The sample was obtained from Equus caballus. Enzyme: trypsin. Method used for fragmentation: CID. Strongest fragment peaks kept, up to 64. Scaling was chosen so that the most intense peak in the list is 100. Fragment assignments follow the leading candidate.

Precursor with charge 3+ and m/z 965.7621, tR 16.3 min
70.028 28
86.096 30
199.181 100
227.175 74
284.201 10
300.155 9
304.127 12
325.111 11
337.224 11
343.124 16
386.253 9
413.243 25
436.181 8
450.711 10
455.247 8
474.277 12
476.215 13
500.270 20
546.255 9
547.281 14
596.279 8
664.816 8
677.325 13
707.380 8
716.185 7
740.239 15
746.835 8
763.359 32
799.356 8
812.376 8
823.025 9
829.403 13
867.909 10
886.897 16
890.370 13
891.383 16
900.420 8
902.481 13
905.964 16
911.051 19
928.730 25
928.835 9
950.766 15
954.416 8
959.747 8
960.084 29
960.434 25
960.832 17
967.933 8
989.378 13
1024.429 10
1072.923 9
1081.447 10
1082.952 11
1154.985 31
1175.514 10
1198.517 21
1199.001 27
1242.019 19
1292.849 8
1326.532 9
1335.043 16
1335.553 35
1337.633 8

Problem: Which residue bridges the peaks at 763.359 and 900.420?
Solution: The residue mass of histidine (H) is 137.059, which matches the gap of 137.061.

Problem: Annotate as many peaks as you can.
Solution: y(5) 547.281, y(7) +SE 763.359, y(8) +H 900.420, y(8)++ 450.711, y(12)++ 664.816, y(15)++ +ISE 829.403, y(16)++ +D 886.897, y(18)++ +C(cam)D 1024.429, y(19)++ +N 1081.447, y(20)++ +F 1154.985, y(21)++ +S 1198.517, y(22)++ +S 1242.019, y(24)++ +GE 1335.043, y(24)+++ 890.370, b(2) +LL 227.175, b(3) +G 284.201, b(4) +E 413.243, b(5) +S 500.270, y(19)-NH3++ 1072.923, y(24)-NH3++ 1326.532, a(2) 199.181, precursor-H2O+++ 959.747, precursor-NH3+++ 960.084, internal-LGE 300.155, internal-SSFN 436.181, imm L/I 86.096, y(24)++ isotope 1335.553

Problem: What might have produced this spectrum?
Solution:
#1 LLGESSFNC(cam)DDISEGENKHSEPSTSR | almost certain, 99%